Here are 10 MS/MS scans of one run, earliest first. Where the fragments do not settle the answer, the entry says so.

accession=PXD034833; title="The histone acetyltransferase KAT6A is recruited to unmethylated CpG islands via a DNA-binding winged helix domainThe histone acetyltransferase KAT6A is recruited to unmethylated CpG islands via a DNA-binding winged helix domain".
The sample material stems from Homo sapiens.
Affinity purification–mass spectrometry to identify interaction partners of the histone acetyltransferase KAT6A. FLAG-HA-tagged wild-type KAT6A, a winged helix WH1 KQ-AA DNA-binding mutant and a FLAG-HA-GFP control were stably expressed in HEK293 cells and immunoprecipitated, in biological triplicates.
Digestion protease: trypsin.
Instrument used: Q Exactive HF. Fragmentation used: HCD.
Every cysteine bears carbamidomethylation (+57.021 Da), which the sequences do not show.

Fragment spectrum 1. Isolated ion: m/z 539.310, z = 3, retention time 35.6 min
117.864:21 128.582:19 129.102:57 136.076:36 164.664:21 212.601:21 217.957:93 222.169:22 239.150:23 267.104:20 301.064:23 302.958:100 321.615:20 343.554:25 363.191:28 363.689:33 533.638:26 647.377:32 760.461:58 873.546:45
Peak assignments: 647.38 is y(6), 760.46 is y(7), 873.55 is y(8), 129.10 is y(1)-H2O, 239.15 is b(2)-H2O, 363.19 is b(6)-H2O++, 363.69 is b(6)-NH3++, 533.64 is prec-NH3+++, 136.08 is Y immonium
Top hit: QKYSHVILGDKVTK
Certainty: 0.60
Other contenders: none

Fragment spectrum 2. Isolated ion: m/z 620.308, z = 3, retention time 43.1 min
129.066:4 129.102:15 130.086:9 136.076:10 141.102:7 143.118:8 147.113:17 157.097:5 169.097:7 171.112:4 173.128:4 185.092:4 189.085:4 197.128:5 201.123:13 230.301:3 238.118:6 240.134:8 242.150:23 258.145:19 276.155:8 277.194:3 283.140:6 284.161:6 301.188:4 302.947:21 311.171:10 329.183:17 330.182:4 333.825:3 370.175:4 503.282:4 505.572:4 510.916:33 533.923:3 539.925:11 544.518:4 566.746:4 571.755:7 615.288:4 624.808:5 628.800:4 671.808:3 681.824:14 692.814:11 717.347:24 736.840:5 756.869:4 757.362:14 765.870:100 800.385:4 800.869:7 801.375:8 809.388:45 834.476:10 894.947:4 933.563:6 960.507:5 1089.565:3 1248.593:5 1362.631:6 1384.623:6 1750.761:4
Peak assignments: 147.11 is y(1), 276.16 is y(2), 503.28 is y(4), 960.51 is y(8), 1248.59 is y(10), 624.81 is y(10)++, 1362.63 is y(11), 681.82 is y(11)++, 717.35 is y(12)++, 765.87 is y(13)++, 809.39 is y(14)++, 539.93 is y(14)+++, 129.07 is b(2), 242.15 is b(3), 329.18 is b(4), 129.10 is y(1)-H2O, 130.09 is y(1)-NH3, 258.15 is y(2)-H2O, 756.87 is y(13)-H2O++, 757.36 is y(13)-NH3++, 800.39 is y(14)-H2O++, 800.87 is y(14)-NH3++, 311.17 is b(4)-H2O, 301.19 is a(4), 141.10 is internal PA-CO, 143.12 is internal GL-CO, 157.10 is internal SP-CO, 169.10 is internal PA, 171.11 is internal GL, 173.13 is internal LS-CO, 185.09 is internal SP, 201.12 is internal LS, 283.14 is internal PAN, 370.18 is internal SPAN, 801.38 is y(14)-NH3++ isotope
Top hit: AGLSPANCQSDRVNLEK
Certainty: 0.99
Other contenders: none
Calculated mass: 1857.9003 Da
Species: Homo sapiens
Residues the ladder does not order: A1-G2, C8-Q9, S10-V13, N14-L15

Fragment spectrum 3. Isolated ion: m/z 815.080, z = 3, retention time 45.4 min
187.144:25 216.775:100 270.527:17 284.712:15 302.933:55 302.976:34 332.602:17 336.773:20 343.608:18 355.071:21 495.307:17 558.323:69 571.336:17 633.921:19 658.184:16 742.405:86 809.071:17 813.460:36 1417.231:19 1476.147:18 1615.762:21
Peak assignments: 558.32 is y(6), 742.41 is y(8), 813.46 is y(9), 187.14 is a(2), 809.07 is prec-H2O+++
Top hit: TLTEHLKNSYNNSQAPSPGLGSK
Certainty: 0.60
Other contenders: none

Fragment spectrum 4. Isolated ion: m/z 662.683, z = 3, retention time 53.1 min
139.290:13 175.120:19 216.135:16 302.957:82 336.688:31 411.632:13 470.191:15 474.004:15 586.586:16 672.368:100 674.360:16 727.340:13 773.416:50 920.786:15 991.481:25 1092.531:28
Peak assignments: 175.12 is y(1), 672.37 is y(6), 336.69 is y(6)++, 773.42 is y(7), 991.48 is y(9), 1092.53 is y(10), 216.14 is b(2)
Top hit: SKATPGAPALTSMTPTAVER
Certainty: 0.90
Other contenders: none
Calculated mass: 1985.0252 Da
Species: Homo sapiens
Residues the ladder does not order: S1-K2, A3-L10, S12-M13, P15-E19

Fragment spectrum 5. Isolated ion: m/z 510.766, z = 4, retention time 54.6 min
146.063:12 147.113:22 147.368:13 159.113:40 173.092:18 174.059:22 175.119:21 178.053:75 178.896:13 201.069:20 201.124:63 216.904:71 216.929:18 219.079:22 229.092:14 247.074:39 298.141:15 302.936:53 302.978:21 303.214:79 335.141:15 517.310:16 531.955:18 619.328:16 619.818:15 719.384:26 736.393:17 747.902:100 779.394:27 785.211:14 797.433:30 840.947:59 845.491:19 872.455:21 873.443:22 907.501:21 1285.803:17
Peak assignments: 175.12 is y(1), 303.21 is y(2), 517.31 is y(4), 779.39 is y(6), 907.50 is y(7), 619.33 is y(10)++, 719.38 is y(12)++, 747.90 is y(13)++, 797.43 is y(14)++, 531.96 is y(14)+++, 840.95 is y(15)++, 247.07 is b(2), 219.08 is a(2), 201.12 is internal LS
Top hit: MDLSVGSLSDKKFDVDKR
Certainty: 0.99
Other contenders: none
Calculated mass: 2039.0357 Da
Species: Homo sapiens
Residues the ladder does not order: M1-D2, S7-L8, S9-K11, F13-D14, V15-D16

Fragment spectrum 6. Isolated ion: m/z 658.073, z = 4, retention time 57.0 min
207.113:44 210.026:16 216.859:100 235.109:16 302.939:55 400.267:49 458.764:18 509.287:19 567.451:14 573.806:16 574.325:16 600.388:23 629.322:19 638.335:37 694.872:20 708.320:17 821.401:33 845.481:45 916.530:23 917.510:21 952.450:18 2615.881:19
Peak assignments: 400.27 is y(3), 600.39 is y(5), 845.48 is y(8), 916.53 is y(9), 458.76 is y(9)++, 509.29 is y(10)++, 573.81 is y(11)++, 638.34 is y(12)++, 694.87 is y(13)++, 235.11 is b(2), 708.32 is b(6), 821.40 is b(7), 952.45 is b(8), 629.32 is y(12)-H2O++, 207.11 is a(2)
Top hit: SFSKEELMSSDLEETAGSTSIPKR
Certainty: 0.99
Other contenders: none
Calculated mass: 2628.2589 Da
Species: Homo sapiens
Residues the ladder does not order: S1-F2, S3-E6, S9-D11, G17-T19, S20-I21, P22-R24

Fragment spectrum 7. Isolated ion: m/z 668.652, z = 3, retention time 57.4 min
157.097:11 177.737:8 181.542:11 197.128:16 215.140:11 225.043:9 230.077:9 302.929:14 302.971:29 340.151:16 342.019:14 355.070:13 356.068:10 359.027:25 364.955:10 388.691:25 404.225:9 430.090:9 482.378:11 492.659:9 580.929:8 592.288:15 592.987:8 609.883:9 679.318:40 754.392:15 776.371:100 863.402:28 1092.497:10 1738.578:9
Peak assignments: 404.23 is y(3), 592.29 is y(5), 679.32 is y(6), 776.37 is y(7), 388.69 is y(7)++, 863.40 is y(8), 754.39 is b(7), 340.15 is b(3)-H2O, 215.14 is a(2), 230.08 is internal ND
Top hit: ELDPSLVSANDSPSGMQTR
Certainty: 0.90
Other contenders: none
Calculated mass: 2002.9266 Da
Species: Homo sapiens
Residues the ladder does not order: E1-V7, S8-D11, G15-M16, Q17-R19

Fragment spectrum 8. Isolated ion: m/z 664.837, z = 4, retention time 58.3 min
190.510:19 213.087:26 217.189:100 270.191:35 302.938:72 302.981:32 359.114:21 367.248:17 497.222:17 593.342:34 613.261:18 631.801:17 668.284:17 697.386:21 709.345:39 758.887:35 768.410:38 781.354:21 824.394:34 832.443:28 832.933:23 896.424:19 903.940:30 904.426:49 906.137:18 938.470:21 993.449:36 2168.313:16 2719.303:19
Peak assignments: 668.28 is y(6), 993.45 is y(9), 497.22 is y(9)++, 903.94 is y(16)++, 270.19 is b(2), 367.25 is b(3), 593.34 is b(5), 768.41 is b(13)++, 832.44 is b(14)++, 938.47 is b(16)++
Top hit: RLPPEQESLSRLEQPDLSSEMSK
Certainty: 0.90
Other contenders: none
Calculated mass: 2655.3174 Da
Species: Homo sapiens
Residues the ladder does not order: R1-L2, P4-E5, Q6-E7, S8-E13, P15-D16, S18-K23

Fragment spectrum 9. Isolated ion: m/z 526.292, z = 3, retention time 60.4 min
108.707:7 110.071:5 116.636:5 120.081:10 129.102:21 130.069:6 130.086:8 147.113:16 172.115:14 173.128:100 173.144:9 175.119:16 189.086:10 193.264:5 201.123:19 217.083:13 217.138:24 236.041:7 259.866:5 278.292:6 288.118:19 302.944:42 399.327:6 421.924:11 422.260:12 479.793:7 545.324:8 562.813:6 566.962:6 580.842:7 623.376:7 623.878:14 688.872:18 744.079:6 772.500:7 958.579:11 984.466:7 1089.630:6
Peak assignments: 147.11 is y(1), 772.50 is y(7), 958.58 is y(9), 479.79 is y(9)++, 1089.63 is y(10), 545.32 is y(10)++, 580.84 is y(11)++, 688.87 is y(13)++, 201.12 is b(2), 129.10 is y(1)-H2O, 130.09 is y(1)-NH3, 173.13 is a(2), 189.09 is internal SE-CO, 217.08 is internal SE, 288.12 is internal SEA
Top hit: SLSEAMSVEKIAAIK
Certainty: 0.90
Other contenders: none
Calculated mass: 1575.8542 Da
Species: Homo sapiens
Residues the ladder does not order: S1-L2, S3-E4, S7-V8, E9-I14

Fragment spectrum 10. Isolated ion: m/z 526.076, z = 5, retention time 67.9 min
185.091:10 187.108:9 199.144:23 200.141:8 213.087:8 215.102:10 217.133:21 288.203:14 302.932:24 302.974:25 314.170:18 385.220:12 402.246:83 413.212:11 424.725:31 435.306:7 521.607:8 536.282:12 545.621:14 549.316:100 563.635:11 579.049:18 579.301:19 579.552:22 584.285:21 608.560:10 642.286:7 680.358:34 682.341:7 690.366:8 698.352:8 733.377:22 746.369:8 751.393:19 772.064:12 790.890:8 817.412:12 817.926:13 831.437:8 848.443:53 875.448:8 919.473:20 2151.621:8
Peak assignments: 288.20 is y(2), 402.25 is y(3), 549.32 is y(4), 680.36 is y(5), 751.39 is y(6), 848.44 is y(7), 424.73 is y(7)++, 919.47 is y(8), 690.37 is y(17)+++, 199.14 is b(2), 314.17 is b(3), 385.22 is y(3)-NH3, 185.09 is internal DP-CO, 187.11 is internal VD-CO, 213.09 is internal DP, 215.10 is internal VD
Top hit: VVDPFSKKDWYDVKAPAMFNIR
Certainty: 0.90
Other contenders: none
Calculated mass: 2625.3414 Da
Species: Homo sapiens
Residues the ladder does not order: P4-F5, S6-K14, I21-R22